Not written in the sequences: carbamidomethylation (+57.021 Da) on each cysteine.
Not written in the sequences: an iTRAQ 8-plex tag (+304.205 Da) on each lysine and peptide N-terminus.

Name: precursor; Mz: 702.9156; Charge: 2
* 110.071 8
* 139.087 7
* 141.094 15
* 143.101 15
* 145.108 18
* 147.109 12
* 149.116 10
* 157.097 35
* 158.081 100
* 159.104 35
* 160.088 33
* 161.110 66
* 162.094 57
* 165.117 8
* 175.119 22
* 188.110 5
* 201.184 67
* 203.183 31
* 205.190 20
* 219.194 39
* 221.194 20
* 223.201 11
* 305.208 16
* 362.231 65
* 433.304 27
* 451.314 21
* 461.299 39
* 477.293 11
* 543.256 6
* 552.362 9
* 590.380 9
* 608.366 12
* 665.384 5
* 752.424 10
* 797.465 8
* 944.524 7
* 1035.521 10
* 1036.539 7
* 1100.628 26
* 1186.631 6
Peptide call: GVFGSTTK
Estimated confidence: high
Modified residues: only the fixed ones; Calculated monoisotopic mass: 1403.8234 Da; Cleavages seen: 7 of 7; Neutral mass: 1403.817 Da; Stretches of unproven order: none
Fragment annotation: 451.31 y1 +K | 552.36 y2 +T | 797.47 y5 +GST | 944.52 y6 +F | 362.23 b1 +G | 461.30 b2 +V | 608.37 b3 +F | 665.38 b4 +G | 752.42 b5 +S | 433.30 a2 | 305.21 intact tag

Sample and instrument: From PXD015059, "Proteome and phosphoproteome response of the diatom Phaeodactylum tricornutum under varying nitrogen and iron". The biological material was derived from Phaeodactylum tricornutum. Digest: trypsin. Analysis was carried out on LTQ Orbitrap Velos.